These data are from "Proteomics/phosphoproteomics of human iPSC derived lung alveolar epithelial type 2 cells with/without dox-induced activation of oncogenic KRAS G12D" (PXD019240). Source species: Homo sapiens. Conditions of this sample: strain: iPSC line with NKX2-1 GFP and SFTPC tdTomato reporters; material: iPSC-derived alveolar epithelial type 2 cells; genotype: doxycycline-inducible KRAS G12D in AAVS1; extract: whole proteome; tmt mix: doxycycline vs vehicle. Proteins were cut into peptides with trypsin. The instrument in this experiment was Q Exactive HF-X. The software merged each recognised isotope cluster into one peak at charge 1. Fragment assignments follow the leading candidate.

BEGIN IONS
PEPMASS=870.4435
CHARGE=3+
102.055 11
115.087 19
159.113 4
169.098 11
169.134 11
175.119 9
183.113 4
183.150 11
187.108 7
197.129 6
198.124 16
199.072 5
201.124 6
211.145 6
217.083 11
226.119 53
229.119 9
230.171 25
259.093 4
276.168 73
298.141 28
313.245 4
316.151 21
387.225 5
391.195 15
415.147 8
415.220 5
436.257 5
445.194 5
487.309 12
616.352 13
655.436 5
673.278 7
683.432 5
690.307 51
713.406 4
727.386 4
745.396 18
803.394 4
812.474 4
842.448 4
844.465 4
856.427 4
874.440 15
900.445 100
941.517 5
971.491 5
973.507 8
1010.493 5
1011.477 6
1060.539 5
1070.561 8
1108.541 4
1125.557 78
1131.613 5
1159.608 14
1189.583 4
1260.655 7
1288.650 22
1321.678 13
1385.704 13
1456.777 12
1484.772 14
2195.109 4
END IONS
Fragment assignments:
| m/z | ion |
|---|---|
| 900.445 | y8 |
| 1125.557 | y10 |
| 276.168 | y2 |
| 226.119 | internal PQ |
| 690.307 | y6 |
| 298.141 | b3-H2O |
| 230.171 | cleaved tag |
| 1288.650 | b9 |
| 316.151 | b3 |
| 745.396 | internal EEEK[+229.1629] |
| 198.124 | internal PQ-CO |
| 391.195 | y3 |
| 1159.608 | b8 |
| 1484.772 | b11 |
| 1385.704 | b10 |
| 1321.678 | y12 |
| 616.352 | internal EEK[+229.1629] |
| 1456.777 | a11 |
| 487.309 | internal EK[+229.1629] |
| 169.098 | b2-H2O |
| 102.055 | imm. E |
| 169.134 | internal PV-CO |
| 183.150 | internal PL-CO |
| 217.083 | internal SE |
| 175.119 | y1 |
| 229.119 | internal EV |
| 415.147 | internal PSDD |
| 187.108 | b2 |
| 1260.655 | a9 |
| 673.278 | y6-NH3 |
| 1011.477 | y9-NH3 |
| 197.129 | internal PV |
| 201.124 | internal EV-CO |
| 211.145 | internal PL |
| 445.194 | internal SEVE |
| 199.072 | internal SE-H2O |
| 1010.493 | y9-H2O |
| 683.432 | internal K[+229.1629]EPV |
| 1131.613 | a8 |
| 415.220 | b4 |
| 436.257 | internal PQPL |
| 387.225 | a4 |
| 159.113 | a2 |
| 713.406 | internal EK[+229.1629]EP |
| 259.093 | internal EE |
| 803.394 | y7 |
| 2195.109 | y17 |
Match: VSEVEEEK[+229.1629]EPVPQPLPSDDTR
Conf.: very high
Other possibilities: none in contention
PTMs: a TMT 6/10/11-plex tag on K8
Molecular formula: C109[13C]4H182N27[15N]O42
Calculated monoisotopic mass: 2608.3071 Da
Precursor error: +0.6 ppm
Bond coverage: 13 of 20
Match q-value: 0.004
Protein: U4/U6.U5 tri-snRNP-associated protein 1 (SART1, O43290)
Taxon: Homo sapiens
Neutral mass: 2608.309 Da
Residues whose order the peaks leave open: V1-S2, E5-K8, P12-Q13, P16-D18